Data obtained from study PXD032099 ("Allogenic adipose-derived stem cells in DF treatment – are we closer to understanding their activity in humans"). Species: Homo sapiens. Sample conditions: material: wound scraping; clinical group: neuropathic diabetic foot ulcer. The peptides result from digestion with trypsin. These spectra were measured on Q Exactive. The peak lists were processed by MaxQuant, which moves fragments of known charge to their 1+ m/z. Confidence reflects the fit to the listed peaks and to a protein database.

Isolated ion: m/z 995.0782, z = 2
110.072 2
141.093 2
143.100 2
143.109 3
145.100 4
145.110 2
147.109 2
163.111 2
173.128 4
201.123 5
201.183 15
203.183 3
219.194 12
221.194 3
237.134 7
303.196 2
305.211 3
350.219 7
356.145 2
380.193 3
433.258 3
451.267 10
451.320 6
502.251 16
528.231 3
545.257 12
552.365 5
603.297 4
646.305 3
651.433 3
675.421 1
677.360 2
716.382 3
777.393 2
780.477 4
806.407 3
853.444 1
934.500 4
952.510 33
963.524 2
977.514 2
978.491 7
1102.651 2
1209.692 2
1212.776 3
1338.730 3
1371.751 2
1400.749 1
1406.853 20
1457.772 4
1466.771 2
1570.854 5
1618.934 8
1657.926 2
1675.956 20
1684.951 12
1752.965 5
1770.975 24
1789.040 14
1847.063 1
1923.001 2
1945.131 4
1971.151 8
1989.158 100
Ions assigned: y1 at 451.320, y2 at 552.365, y3 at 651.433, y4 at 780.477, y5 at 1212.776, y6²⁺ at 675.421, y7 at 1406.853, y9 at 1618.934, y10 at 1675.956, y11 at 1789.040, b2 at 201.123, b8 at 777.393, b9 at 1209.692, b10 at 1338.730, b8-H2O²⁺ at 380.193, a2 at 173.128, p at 1989.158, imm. H at 110.072, intact tag at 305.211
Peptide: TVIGPDGHK(itraq8)EVTK(itraq8)
Confidence in the match: 99%
Modified residues: an iTRAQ 8-plex tag on K9 and an iTRAQ 8-plex tag on K13
Monoisotopic mass: 1988.1516 Da
Precursor mass error: -4.9 ppm
Backbone bonds with an ion: 10 of 12
Source protein: Fibrinogen alpha chain (FGA, P02671)
Precursor neutral mass: 1988.142 Da
Residues the ladder does not order: T1-V2, P5-D6